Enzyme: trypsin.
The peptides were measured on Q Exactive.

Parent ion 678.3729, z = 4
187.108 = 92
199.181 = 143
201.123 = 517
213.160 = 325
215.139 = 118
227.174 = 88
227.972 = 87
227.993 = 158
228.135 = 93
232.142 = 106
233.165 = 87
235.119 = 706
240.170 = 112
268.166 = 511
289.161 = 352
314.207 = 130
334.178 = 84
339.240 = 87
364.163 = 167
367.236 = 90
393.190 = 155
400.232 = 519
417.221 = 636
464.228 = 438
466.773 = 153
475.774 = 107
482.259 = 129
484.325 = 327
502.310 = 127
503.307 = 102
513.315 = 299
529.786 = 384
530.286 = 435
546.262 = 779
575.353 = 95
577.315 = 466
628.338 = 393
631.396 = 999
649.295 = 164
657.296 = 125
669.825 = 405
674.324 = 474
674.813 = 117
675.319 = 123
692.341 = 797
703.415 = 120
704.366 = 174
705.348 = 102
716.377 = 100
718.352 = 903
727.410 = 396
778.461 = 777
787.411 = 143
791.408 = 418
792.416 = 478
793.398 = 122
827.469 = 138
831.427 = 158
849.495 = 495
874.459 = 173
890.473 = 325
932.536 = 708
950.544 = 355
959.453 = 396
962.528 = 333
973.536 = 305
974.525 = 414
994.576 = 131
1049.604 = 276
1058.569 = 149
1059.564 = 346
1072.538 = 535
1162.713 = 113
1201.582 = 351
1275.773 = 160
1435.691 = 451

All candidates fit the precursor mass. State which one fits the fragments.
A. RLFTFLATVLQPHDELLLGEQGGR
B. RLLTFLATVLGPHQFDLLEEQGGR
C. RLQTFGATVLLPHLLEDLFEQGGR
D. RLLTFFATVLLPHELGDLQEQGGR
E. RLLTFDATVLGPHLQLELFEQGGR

RLLTFFATVLLPHELGDLQEQGGR, option D. Matched b and y ion counts: 13 for A, 7 for B, 5 for C, 23 for D and 6 for E.

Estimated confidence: 99%
Fragment assignments:
* 631.396 = b5
* 718.352 = y13²⁺
* 546.262 = y5
* 778.461 = b6
* 932.536 = b8-H2O
* 235.119 = internal PH
* 417.221 = y4
* 1072.538 = y10
* 201.123 = internal TV
* 849.495 = b7
* 674.324 = y6
* 1435.691 = y13
* 669.825 = y12²⁺
* 959.453 = y9
* 950.544 = b8
* 289.161 = y3
* 1201.582 = y11
* 962.528 = b17²⁺
* 484.325 = b4
* 1049.604 = b9
* 364.163 = internal PHE
* 649.295 = internal PHELGD
* 1275.773 = b11
* 831.427 = y15²⁺
* 466.773 = b8-H2O²⁺
* 787.411 = y7
* 199.181 = internal LL-CO
* 314.207 = internal TVL
* 657.296 = y6-NH3
* 215.139 = internal LT
* 1162.713 = b10
* 475.774 = b8²⁺
* 232.142 = y2
* 227.174 = internal LL
Looks chimeric with: VLLQDFTGVPAVVDLAAM(ox)R (3+, m/z 677.70): b2 213.160, y3 393.190, y4 464.228, y5 577.315, y6 692.341, y7 791.408, y8 890.473, b9 973.536, y10 1058.569